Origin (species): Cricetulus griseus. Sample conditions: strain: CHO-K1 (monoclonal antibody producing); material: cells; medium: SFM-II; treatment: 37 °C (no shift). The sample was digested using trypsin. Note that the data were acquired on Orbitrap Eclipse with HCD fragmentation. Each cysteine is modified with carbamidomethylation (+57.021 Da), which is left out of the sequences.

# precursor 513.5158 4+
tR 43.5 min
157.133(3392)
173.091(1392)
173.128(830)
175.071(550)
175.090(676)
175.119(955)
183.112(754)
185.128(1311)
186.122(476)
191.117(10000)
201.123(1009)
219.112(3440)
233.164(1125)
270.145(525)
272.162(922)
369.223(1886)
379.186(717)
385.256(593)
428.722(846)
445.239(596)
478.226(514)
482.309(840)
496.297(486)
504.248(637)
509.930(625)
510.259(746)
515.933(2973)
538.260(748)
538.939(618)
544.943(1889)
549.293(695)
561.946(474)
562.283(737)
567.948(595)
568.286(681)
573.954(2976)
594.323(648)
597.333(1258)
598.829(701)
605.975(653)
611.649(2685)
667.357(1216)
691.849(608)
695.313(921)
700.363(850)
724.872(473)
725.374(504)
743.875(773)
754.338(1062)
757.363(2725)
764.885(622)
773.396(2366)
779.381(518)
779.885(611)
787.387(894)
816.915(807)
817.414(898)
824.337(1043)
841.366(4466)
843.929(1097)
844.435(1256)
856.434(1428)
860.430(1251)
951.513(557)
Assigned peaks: 549.293 -> y10(2+) | 598.829 -> y11(2+) | 667.357 -> y12(2+) | 445.239 -> y12(3+) | 724.872 -> y13(2+) | 773.396 -> y14(2+) | 515.933 -> y14(3+) | 816.915 -> y15(2+) | 544.943 -> y15(3+) | 611.649 -> y17(3+) | 219.112 -> b2 | 860.430 -> b16(2+) | 573.954 -> b16(3+) | 764.885 -> y14-NH3(2+) | 191.117 -> a2 | 173.128 -> int(LS-CO) | 175.071 -> int(SS) | 183.112 -> int(LS-H2O) | 186.122 -> int(GK) | 201.123 -> int(LS) | 725.374 -> y13(2+) isotope | 817.414 -> y15(2+) isotope
Candidate peptides:
#1 AFLSSPDHVNRPINGNGKQ (prob. 90%)
Molecular formula: C88H139N29O28
Monoisotopic mass: 2050.0344 Da
Mass error: -0.2 ppm
Matched intensity: 46%
Cleavages seen: 8 of 18
Neutral mass: 2050.034 Da
Looks chimeric with: ALSSESFER (2+), giving 175.119 -> y1 | 185.128 -> b2 | 272.162 -> b3 | 538.260 -> y4 | 754.338 -> y6 | 841.366 -> y7